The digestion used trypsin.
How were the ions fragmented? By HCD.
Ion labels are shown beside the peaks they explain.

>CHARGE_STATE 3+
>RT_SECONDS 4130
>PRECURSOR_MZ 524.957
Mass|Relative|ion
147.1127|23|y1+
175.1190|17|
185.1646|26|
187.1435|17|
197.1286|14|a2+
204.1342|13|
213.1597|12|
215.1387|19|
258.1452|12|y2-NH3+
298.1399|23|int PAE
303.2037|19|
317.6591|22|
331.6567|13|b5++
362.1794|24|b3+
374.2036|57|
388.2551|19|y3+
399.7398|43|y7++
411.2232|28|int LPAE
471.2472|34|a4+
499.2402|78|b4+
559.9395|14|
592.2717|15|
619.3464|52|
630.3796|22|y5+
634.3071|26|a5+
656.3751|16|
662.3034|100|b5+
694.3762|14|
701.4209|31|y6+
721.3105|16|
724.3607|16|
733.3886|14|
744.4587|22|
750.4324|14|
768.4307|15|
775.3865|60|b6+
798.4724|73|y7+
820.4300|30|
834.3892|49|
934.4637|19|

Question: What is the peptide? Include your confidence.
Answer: [Gln->pyro-Glu]-QLHHYLPAEILQK
Confidence in the match: firm, 99%
Next best: none found

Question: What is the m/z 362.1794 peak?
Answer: The peak at m/z 362.1794 is b3+: the first 3 residues (QLH), charge 1+.

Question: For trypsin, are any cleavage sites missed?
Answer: There are none.